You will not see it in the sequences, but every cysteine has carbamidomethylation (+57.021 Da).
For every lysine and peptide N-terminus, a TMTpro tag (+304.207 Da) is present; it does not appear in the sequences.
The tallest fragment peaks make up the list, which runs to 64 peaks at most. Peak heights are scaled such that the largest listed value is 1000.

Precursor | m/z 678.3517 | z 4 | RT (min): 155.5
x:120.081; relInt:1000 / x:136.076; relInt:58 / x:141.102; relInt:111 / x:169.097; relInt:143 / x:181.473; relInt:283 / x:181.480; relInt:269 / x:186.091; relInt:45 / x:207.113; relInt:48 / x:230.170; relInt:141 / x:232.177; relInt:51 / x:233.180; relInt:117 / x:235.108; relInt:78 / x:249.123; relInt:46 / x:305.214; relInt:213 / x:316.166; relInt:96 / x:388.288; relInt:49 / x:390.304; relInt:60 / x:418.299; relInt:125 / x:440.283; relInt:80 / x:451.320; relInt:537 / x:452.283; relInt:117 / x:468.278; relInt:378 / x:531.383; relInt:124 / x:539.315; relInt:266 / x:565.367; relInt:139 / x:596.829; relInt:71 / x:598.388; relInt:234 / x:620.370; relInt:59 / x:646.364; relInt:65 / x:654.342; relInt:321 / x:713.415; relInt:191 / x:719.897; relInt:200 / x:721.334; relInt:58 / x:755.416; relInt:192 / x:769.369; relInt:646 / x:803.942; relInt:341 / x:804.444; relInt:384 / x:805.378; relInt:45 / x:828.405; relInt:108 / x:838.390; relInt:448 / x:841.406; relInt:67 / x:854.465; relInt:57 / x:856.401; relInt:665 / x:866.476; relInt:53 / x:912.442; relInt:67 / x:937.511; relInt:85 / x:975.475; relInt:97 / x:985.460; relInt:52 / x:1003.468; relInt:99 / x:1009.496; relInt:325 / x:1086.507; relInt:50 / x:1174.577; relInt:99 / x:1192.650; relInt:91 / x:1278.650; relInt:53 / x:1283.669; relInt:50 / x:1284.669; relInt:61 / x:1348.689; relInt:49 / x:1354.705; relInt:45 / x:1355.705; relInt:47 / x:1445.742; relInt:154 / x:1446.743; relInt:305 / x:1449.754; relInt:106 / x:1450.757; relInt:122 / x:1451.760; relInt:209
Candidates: {"YADDSFTPAFVSTVGIDFK plus a sodium ion in place of a proton (+21.982 Da), site not determined": "highly likely, 90%"}
Measured neutral mass: 2709.378 Da
Annotated peaks:
| m/z | ion |
|---|---|
| 120.081 | Imm-F |
| 856.401 | b5 |
| 769.369 | b4 |
| 451.320 | y1 |
| 838.390 | b5-H2O |
| 804.444 | y12²⁺ isotope |
| 468.278 | b1 |
| 803.942 | y12²⁺ |
| 654.342 | b3 |
| 539.315 | b2 |
| 598.388 | y2 |
| 305.214 | tag ion |
| 719.897 | y10²⁺ |
| 755.416 | y11²⁺ |
| 169.097 | int. PA |
| 141.102 | int. PA-CO |
| 828.405 | a5 |
| 1003.468 | b6 |
| 975.475 | a6 |
| 316.166 | int. PAF |
| 1192.650 | y8 |
| 440.283 | a1 |
| 235.108 | int. SF |
| 596.829 | y8²⁺ |
| 646.364 | y9²⁺ |
| 136.076 | Imm-Y |
| 854.465 | y13²⁺ |
| 985.460 | b6-H2O |
| 1086.507 | b7-H2O |
| 207.113 | int. SF-CO |
| 1355.705 | parent²⁺ |
| 249.123 | int. FT |

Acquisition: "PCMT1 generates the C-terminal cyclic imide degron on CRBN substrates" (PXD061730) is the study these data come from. Species listed for the study: Homo sapiens and Mus musculus. Recorded for this sample: run type: fraction series; material: hippocampus; tmt channels: wild type and Crbn knockout mice (4 each); fraction: 14. The protease here was trypsin. Peptides were fragmented with HCD and the spectra were recorded on Orbitrap Eclipse.